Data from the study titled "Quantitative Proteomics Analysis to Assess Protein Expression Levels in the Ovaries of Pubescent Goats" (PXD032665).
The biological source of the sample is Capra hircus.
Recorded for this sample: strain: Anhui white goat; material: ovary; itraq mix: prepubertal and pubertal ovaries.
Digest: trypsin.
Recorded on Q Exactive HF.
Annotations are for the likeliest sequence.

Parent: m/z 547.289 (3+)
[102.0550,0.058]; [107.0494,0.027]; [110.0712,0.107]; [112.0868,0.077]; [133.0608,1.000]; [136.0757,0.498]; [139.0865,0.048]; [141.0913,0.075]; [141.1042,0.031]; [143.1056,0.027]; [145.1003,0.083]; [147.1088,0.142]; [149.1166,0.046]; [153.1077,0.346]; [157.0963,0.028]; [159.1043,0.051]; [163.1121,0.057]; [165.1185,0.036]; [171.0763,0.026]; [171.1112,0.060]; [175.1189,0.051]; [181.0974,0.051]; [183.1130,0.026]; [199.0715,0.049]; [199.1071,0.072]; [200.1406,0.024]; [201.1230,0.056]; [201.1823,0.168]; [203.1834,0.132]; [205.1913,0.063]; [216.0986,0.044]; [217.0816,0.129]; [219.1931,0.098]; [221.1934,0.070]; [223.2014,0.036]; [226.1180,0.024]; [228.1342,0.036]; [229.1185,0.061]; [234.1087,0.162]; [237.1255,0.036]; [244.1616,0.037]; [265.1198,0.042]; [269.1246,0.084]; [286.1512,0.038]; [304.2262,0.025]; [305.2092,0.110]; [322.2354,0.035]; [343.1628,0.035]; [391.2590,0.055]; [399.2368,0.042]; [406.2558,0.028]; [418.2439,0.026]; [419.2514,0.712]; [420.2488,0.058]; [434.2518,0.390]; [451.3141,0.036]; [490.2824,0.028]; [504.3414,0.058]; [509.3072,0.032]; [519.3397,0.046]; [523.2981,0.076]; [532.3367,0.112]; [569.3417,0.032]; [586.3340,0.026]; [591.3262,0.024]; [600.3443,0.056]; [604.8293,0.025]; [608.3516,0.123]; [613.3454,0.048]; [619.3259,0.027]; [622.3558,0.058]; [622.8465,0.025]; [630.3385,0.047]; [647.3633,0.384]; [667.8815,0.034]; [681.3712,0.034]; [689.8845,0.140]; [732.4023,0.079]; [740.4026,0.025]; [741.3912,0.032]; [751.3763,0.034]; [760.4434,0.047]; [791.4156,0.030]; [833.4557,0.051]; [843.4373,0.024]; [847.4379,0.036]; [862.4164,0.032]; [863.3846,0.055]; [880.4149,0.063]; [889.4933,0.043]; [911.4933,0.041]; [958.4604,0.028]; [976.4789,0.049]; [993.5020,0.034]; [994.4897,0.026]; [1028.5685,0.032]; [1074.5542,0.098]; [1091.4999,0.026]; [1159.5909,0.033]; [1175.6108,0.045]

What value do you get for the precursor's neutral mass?
Take the m/z, subtract 1.00728, multiply what remains by 3, and you get 1638.845 Da.

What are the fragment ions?
y1: 133.0608
b1: 419.2514
imm Y: 136.0757
b3: 647.3633
y2: 234.1087
y2-NH3: 217.0816
b2: 532.3367
imm R-NH3: 112.0868
b6++: 523.2981
internal PT: 199.1071
y7: 880.4149
internal LD: 229.1185
internal PT-CO: 171.1112
b8++: 622.3558
imm E: 102.0550
a2: 504.3414
internal LD-CO: 201.1230
a1: 391.2590
y7-NH3: 863.3846
internal PT-H2O: 181.0974
y8-NH3: 976.4789
b8-H2O++: 613.3454
b4: 760.4434
b3-NH3: 630.3385
y2-H2O: 216.0986
b5: 889.4933
internal IER: 399.2368
internal TY: 265.1198
internal ER: 286.1512
internal TY-CO: 237.1255
y6: 751.3763
y8: 993.5020
y7-H2O: 862.4164
b6-NH3: 1028.5685
y9-NH3: 1091.4999

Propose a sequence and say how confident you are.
{"(+304.21)-NLDIERPTYTN": "high, 99%"}

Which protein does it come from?
Tubulin alpha chain (LOC102187765, A0A452DLF9), residues 264 to 274; number of other genes with the same peptide: 9.